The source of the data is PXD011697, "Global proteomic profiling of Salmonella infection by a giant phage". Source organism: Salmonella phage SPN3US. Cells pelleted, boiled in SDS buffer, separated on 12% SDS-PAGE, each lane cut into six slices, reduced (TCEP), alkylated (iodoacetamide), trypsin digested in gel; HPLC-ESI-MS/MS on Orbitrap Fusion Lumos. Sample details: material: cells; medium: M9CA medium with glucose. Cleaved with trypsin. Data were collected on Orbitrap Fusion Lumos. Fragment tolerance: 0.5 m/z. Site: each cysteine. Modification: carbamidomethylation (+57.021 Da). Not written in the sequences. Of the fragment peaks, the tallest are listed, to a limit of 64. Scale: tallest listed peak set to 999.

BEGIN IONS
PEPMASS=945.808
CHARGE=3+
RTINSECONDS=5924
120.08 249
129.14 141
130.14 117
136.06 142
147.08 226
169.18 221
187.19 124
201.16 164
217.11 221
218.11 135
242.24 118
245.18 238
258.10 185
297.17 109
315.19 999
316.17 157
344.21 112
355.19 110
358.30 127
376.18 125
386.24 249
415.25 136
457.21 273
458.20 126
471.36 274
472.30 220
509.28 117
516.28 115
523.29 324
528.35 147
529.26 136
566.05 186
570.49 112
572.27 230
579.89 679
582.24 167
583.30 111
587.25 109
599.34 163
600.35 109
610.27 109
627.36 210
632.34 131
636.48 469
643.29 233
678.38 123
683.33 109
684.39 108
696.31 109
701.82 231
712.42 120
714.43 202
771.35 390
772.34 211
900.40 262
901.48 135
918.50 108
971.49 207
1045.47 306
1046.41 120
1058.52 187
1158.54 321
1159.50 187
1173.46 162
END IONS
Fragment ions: {"y1": 147.08, "y2": 218.11, "y3": 315.19, "y4": 386.24, "y5": 457.21, "y6": 572.27, "y7": 643.29, "y8": 714.43, "y9": 771.35, "y10": 900.40, "y11": 971.49, "y12": 1058.52, "y13": 1173.46, "y13^2+": 587.25, "b2": 187.19, "b7^2+": 344.21, "b11": 1045.47, "b11^2+": 523.29, "b12": 1158.54, "b12^2+": 579.89, "b13^2+": 636.48, "b14^2+": 701.82, "y3-H2O": 297.17, "y8-H2O": 696.31, "a3": 258.10, "immonium F": 120.08, "y9 isotope": 772.34, "y10 isotope": 901.48, "b11 isotope": 1046.41, "b12 isotope": 1159.50}
Candidates:
1) VSVGDKTETGALIMIFDSAEGAADAAPAK, probability 99%
Modifications: none | Monoisotopic mass: 2834.4008 Da | Cleavages seen: 19 of 28 | Neutral mass: 2834.402 Da | Stretches of unproven order: V1-S2, V3-T7, E8-A11, I15-F16